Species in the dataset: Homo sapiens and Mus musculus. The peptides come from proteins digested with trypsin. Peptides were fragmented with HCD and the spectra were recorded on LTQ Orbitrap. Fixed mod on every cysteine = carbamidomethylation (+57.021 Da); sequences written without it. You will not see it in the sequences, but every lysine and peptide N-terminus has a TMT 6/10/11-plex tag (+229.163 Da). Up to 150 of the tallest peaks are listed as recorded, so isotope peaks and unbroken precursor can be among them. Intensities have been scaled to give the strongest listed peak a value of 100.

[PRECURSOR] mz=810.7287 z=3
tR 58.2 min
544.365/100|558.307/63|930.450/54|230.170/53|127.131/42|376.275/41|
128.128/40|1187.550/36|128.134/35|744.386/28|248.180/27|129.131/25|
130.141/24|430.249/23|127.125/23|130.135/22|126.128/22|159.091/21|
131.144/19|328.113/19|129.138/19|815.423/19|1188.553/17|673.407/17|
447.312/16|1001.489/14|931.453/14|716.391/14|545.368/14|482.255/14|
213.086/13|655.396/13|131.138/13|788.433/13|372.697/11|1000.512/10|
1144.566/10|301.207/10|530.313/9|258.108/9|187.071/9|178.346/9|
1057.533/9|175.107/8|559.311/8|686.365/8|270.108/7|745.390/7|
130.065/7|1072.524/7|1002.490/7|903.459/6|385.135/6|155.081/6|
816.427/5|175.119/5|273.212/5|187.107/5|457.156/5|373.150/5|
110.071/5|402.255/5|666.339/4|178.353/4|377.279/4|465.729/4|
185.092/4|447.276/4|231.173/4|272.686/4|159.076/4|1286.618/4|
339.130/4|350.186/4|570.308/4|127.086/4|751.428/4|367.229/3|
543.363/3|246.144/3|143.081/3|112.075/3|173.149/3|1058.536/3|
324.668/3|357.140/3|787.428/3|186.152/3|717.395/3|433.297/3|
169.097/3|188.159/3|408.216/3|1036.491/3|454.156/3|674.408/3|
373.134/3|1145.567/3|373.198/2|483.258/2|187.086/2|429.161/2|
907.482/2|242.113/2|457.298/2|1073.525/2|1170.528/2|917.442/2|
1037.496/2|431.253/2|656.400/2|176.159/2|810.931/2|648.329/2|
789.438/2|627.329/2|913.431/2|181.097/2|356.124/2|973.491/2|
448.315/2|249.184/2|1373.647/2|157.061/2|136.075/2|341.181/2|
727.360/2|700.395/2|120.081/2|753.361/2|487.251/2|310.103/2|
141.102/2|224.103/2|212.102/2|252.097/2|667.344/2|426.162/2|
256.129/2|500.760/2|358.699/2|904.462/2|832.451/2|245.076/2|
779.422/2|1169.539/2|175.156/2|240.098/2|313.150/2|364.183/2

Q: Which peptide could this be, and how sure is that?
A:
- AEQWADAADVSGPDDEPAK: 99%

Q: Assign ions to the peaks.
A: 126.13: reporter ion; 127.09: int(GP-CO); 127.13: reporter ion; 127.13: reporter ion; 128.13: reporter ion; 128.13: reporter ion; 129.13: reporter ion; 129.14: reporter ion; 130.14: reporter ion; 130.14: reporter ion; 131.14: reporter ion; 131.14: reporter ion; 141.10: int(PA-CO); 143.08: int(AA); 155.08: int(GP); 159.08: int(AD-CO); 159.09: W immonium; 169.10: int(PA); 185.09: int(PD-CO); 187.07: int(AD); 187.11: int(VS); 213.09: int(PD); 224.10: int(SGP-H2O); 230.17: cleaved tag; 231.17: cleaved tag isotope; 240.10: int(EQ-H2O); 242.11: int(SGP); 245.08: int(DE); 258.11: int(EQ); 270.11: int(GPD); 272.69: y3^2; 273.21: a1; 301.21: b1; 328.11: int(PDD); 341.18: int(VSGP); 357.14: int(SGPD); 373.13: int(DAAD); 373.15: int(WAD); 376.28: y1; 377.28: y1 isotope; 385.14: int(GPDD); 402.26: a2; 430.25: b2; 431.25: b2 isotope; 447.31: y2; 448.32: y2 isotope; 457.16: int(PDDE); 500.76: y7^2; 530.31: a3; 544.37: y3; 545.37: y3 isotope; 558.31: b3; 559.31: b3 isotope; 655.40: y4-H2O; 656.40: y4-H2O isotope; 673.41: y4; 674.41: y4 isotope; 716.39: a4; 717.40: a4 isotope; 727.36: b4-NH3; 744.39: b4; 745.39: b4 isotope; 787.43: a5; 788.43: y5; 789.44: y5 isotope; 815.42: b5; 816.43: b5 isotope; 903.46: y6; 904.46: y6 isotope; 913.43: b6-NH3; 930.45: b6; 931.45: b6 isotope; 973.49: a7; 1000.51: y7; 1001.49: b7; 1002.49: b7 isotope; 1057.53: y8; 1058.54: y8 isotope; 1072.52: b8; 1073.53: b8 isotope; 1144.57: y9; 1145.57: y9 isotope; 1169.54: b9-H2O; 1170.53: b9-NH3; 1187.55: b9; 1188.55: b9 isotope; 1286.62: b10; 1373.65: b11